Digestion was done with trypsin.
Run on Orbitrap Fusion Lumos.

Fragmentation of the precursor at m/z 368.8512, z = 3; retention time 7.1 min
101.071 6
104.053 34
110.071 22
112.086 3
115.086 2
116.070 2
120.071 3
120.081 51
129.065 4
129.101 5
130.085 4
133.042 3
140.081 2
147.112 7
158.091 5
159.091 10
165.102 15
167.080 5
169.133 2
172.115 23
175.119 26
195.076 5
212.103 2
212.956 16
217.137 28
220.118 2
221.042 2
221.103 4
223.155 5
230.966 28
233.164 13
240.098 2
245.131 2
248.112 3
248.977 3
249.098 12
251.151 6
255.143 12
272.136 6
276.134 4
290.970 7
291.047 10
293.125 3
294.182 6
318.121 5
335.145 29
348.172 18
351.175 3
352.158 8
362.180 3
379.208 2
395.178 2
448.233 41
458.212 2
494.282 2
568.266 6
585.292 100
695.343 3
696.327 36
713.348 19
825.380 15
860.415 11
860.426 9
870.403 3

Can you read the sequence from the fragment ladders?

From precursor m/z 368.8512 and charge 3+, the neutral mass comes to 1103.532 Da.

y ions: C-terminus first, starting mass water plus a proton (19.018):
y1 175.119: +156.101 = R
y2 335.145: +160.026 = C(+57.02)
y3 448.233: +113.088 = L/I
y4 585.292: +137.059 = H
y5 713.348: +128.056 = Q
y6 860.415: +147.067 = F
Last y -> MH+ (whole peptide): 244.12 = a gap that may be F + P, or L/I + M (this step gives no order)

So far the sequence reads <244.12>FQHLC(cam)R, with masses in place of the unread parts. Any L could be I.

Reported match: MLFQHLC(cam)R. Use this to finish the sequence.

244.12 = ML (calculated 244.125)
Peptide mass: 1103.537 Da (calculated).

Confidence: 99%
Annotated peaks: [(175.119, "y(1)"), (335.145, "y(2)"), (448.233, "y(3)"), (585.292, "y(4)"), (713.348, "y(5)"), (860.415, "y(6)"), (245.131, "b(2)"), (158.091, "y(1)-NH3"), (318.121, "y(2)-NH3"), (568.266, "y(4)-NH3"), (696.327, "y(5)-NH3"), (217.137, "a(2)"), (223.155, "int(HL-CO)"), (251.151, "int(HL)"), (276.134, "int(FQ)"), (379.208, "int(QHL)"), (101.071, "imm(Q)"), (104.053, "imm(M)"), (110.071, "imm(H)"), (112.086, "imm(R-NH3)"), (120.081, "imm(F)"), (133.042, "imm(C(cam))")]